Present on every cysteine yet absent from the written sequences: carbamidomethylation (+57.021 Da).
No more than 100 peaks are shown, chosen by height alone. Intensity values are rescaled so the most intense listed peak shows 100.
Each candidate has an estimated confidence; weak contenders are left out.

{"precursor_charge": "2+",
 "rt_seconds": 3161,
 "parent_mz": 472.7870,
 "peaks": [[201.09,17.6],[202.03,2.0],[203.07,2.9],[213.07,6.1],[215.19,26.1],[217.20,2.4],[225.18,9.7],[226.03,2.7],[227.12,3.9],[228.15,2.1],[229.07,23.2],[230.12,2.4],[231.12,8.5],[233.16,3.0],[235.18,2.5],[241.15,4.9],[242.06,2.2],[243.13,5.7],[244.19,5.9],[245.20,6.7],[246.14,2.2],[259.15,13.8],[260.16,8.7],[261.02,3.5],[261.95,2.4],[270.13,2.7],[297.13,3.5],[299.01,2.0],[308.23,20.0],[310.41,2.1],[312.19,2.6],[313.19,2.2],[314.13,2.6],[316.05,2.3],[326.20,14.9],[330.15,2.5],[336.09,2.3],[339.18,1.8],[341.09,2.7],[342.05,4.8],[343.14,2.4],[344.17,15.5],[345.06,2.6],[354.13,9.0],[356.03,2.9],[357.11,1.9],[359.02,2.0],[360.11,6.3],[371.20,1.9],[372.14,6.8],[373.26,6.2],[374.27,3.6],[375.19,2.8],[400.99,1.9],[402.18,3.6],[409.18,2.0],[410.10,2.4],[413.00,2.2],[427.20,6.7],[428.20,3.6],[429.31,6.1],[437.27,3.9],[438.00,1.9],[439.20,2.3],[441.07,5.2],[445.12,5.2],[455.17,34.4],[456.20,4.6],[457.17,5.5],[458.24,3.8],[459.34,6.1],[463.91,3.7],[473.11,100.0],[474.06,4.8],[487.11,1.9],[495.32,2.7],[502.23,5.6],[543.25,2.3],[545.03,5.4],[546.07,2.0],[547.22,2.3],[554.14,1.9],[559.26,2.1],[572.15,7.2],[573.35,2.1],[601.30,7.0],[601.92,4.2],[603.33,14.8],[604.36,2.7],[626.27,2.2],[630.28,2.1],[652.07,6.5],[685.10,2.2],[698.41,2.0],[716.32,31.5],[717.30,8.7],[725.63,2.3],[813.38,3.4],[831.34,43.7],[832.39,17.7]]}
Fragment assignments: 260.16 is y2 +LK | 502.23 is y4 +EL | 603.33 is y5 +T | 716.32 is y6 +L | 831.34 is y7 +D | 229.07 is b2 +ID | 342.05 is b3 +L | 572.15 is b5 +TE | 243.13 is y2-NH3 | 698.41 is y6-H2O | 813.38 is y7-H2O | 554.14 is b5-H2O | 201.09 is a2 | 314.13 is a3 | 463.91 is precursor-H2O 2+ | 604.36 is y5 isotope | 717.30 is y6 isotope | 832.39 is y7 isotope
Peptide call: IDLTELLK, probability 99%
Chemical formula: C43H77N9O14; Intensity explained: 29%; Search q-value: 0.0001; Observed mass: 943.559 Da

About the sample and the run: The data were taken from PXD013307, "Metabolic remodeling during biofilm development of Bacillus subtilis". Organism: Bacillus subtilis subsp. subtilis NCIB 3610 = ATCC 6051 = DSM 10. The sample: strain: NCIB 3610; material: pellicle biofilm cells; time: 32 h. The proteins had been digested by trypsin. These are HCD spectra. Expect fragment mass errors of up to 0.5 m/z.